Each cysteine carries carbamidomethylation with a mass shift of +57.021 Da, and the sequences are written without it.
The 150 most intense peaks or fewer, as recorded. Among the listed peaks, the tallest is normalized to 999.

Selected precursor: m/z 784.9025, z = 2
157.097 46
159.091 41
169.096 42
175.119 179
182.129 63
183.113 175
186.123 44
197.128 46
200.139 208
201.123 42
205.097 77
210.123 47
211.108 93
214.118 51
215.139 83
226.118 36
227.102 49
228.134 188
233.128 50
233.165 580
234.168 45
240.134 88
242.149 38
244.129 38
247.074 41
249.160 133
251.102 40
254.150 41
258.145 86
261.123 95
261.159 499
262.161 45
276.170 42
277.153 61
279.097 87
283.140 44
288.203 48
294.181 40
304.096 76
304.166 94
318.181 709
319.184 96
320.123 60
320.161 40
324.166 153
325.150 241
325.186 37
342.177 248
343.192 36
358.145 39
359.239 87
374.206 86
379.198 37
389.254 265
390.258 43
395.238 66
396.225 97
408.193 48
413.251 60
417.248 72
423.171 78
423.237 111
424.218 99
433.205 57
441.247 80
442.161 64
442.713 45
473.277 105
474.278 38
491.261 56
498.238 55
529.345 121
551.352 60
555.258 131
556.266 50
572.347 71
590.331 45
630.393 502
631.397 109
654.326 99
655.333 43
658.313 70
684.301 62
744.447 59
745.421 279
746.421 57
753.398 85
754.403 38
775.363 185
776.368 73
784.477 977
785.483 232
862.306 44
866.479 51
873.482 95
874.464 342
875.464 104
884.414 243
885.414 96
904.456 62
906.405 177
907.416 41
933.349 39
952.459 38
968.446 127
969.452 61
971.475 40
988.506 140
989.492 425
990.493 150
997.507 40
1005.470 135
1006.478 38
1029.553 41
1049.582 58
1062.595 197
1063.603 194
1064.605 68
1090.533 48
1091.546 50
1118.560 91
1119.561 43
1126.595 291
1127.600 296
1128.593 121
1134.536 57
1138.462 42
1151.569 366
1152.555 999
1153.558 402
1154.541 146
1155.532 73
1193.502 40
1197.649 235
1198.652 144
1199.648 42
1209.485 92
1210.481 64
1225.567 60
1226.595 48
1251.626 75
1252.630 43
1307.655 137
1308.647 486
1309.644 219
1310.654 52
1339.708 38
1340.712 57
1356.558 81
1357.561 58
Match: LFGVYDEN(deam)TGLALR [99%]
Monoisotopic mass: 1567.7882 Da
Explained intensity: 39%
Cleavages seen: 11 of 13
Protein: Alkyl hydroperoxide reductase C (ahpC1, O66779)
Position in protein: 125-138
Taxon: Aquifex aeolicus
Order taken from the database: L1-F2, G10-L11
Fragment assignments: y1 = 175.12 | a2 = 233.17 | a2 isotope = 234.17 | internal GLA = 242.15 | b2 = 261.16 | b2 isotope = 262.16 | y2 = 288.20 | internal FGV = 304.17 | b3 = 318.18 | b3 isotope = 319.18 | internal GVY = 320.16 | y3 = 359.24 | a4 = 389.25 | a4 isotope = 390.26 | b4 = 417.25 | y5 = 529.35 | y6 = 630.39 | y6 isotope = 631.40 | y7 = 745.42 | y7 isotope = 746.42 | y8 = 874.46 | y8 isotope = 875.46 | y9-H2O = 971.48 | y9 = 989.49 | y9 isotope = 990.49 | y10-H2O = 1134.54 | y10 = 1152.56 | y10 isotope = 1153.56 | y11 = 1251.63 | y11 isotope = 1252.63 | y12 = 1308.65 | y12 isotope = 1309.64 | y12 2nd isotope = 1310.65

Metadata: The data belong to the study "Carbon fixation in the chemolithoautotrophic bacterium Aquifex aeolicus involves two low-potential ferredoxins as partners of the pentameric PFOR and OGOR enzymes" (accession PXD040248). In terms of species, the sample is from Aquifex aeolicus. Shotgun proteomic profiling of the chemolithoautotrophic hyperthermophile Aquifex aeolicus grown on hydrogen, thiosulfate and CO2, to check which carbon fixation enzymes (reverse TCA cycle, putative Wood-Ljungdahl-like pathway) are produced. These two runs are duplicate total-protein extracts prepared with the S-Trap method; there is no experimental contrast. Conditions of this sample: strain: VF5; material: cells; medium: SME mineral medium with thiosulfate under H2/CO2; time: late exponential phase; extract: total protein extract (5% SDS), S-Trap digestion. Peptides were produced with trypsin as the protease. MS/MS on Q Exactive, fragmentation by HCD.